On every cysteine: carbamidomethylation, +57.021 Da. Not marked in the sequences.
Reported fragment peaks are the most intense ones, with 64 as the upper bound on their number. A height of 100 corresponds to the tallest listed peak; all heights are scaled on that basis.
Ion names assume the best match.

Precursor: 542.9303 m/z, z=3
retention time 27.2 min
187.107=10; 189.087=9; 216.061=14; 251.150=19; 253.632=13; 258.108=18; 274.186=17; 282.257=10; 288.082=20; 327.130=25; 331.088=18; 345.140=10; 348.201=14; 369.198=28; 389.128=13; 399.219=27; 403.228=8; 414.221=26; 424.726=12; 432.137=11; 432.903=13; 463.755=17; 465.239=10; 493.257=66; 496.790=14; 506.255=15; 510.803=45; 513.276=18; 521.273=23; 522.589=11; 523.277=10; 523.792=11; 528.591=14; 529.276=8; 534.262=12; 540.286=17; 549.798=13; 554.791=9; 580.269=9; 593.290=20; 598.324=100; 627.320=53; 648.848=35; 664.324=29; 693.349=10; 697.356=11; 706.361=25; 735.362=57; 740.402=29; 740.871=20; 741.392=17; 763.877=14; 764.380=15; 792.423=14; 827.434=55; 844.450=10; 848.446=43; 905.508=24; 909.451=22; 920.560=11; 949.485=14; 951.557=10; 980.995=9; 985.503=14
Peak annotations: 216.061 b2; 251.150 internal LH; 253.632 y4++; 331.088 b3; 348.201 internal PLH; 369.198 y3; 424.726 y8++; 432.137 b4; 432.903 y12+++; 493.257 y9++; 506.255 y4; 549.798 y10++; 593.290 y5; 598.324 y11++; 648.848 y12++; 664.324 y6; 697.356 y13-H2O++; 706.361 y13++; 735.362 y7; 763.877 y14++; 764.380 y14++ isotope; 848.446 y8; 985.503 y9
Sequence: [Carbamyl]-GDDTPLHLAASHGHR
Probability: 99%
Elemental formula: C67H103N25O23 | Error: +2.0 ppm | Share of listed intensity explained: 45% | From protein: Scaffold protein ILK (ILK, Q13418) | Residues: 66-80 | Measured neutral mass: 1625.769 Da | Order not shown by the fragments: G13-R15

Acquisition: In terms of species, the sample is from Homo sapiens. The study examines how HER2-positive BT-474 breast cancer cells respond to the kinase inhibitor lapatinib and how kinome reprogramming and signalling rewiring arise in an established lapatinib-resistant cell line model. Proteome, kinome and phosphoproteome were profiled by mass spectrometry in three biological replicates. Sample details: strain: BT-474; material: cultured breast cancer cells; extract: full proteome, hydrophilic strong anion exchange fractionation; fraction: 9. Peptides were produced with trypsin as the protease. Fragmentation = HCD.